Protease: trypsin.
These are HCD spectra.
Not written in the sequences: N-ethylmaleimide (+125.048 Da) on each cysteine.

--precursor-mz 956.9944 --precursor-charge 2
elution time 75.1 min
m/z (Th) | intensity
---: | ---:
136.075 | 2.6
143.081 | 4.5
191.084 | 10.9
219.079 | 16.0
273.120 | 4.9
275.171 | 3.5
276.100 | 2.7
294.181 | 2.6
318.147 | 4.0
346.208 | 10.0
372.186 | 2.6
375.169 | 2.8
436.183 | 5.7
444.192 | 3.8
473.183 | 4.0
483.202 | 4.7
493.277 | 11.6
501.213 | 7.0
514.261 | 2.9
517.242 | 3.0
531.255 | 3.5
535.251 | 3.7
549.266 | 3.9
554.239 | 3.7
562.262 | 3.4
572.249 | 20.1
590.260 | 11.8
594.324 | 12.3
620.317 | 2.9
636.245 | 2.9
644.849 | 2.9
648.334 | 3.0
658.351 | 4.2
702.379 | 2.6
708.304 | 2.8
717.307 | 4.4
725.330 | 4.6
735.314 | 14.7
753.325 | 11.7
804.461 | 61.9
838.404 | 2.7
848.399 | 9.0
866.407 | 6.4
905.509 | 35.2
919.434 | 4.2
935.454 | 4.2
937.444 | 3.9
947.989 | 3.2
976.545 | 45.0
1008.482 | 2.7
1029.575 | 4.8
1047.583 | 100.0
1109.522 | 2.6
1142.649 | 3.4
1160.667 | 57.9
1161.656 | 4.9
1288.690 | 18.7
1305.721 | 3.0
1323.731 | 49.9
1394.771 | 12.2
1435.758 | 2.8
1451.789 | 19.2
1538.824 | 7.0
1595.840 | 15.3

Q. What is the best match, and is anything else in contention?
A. SMVGSGAYIAATPLTFAQK 99%

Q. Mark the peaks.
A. 136.075 (immonium Y) | 143.081 (int(AA)) | 191.084 (a2) | 219.079 (b2) | 273.120 (int(GSGA)) | 275.171 (y2) | 318.147 (b3) | 346.208 (y3) | 375.169 (b4) | 444.192 (b5-H2O) | 493.277 (y4) | 501.213 (b6-H2O) | 562.262 (a7) | 572.249 (b7-H2O) | 590.260 (b7) | 594.324 (y5) | 658.351 (int(PLTFAQ)) | 725.330 (a8) | 735.314 (b8-H2O) | 753.325 (b8) | 804.461 (y7) | 848.399 (b9-H2O) | 866.407 (b9) | 905.509 (y8) | 919.434 (b10-H2O) | 937.444 (b10) | 947.989 (parent-H2O++) | 976.545 (y9) | 1008.482 (b11) | 1029.575 (y10-H2O) | 1047.583 (y10) | 1109.522 (b12) | 1142.649 (y11-H2O) | 1160.667 (y11) | 1305.721 (y12-H2O) | 1323.731 (y12) | 1394.771 (y13) | 1451.789 (y14) | 1538.824 (y15) | 1595.840 (y16)

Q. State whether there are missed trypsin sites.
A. It has none.

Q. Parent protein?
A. BY PROTMAP: gi|342321546|gb|EGU13479.1| D-amino-acid oxidase [Rhodotorula glutinis ATCC 204091] (FGENESH: predicted gene_8.264, A0A0K3CHW6, Rhodotorula toruloides), residues 668 to 686; the same sequence is also encoded elsewhere (other genes: 2).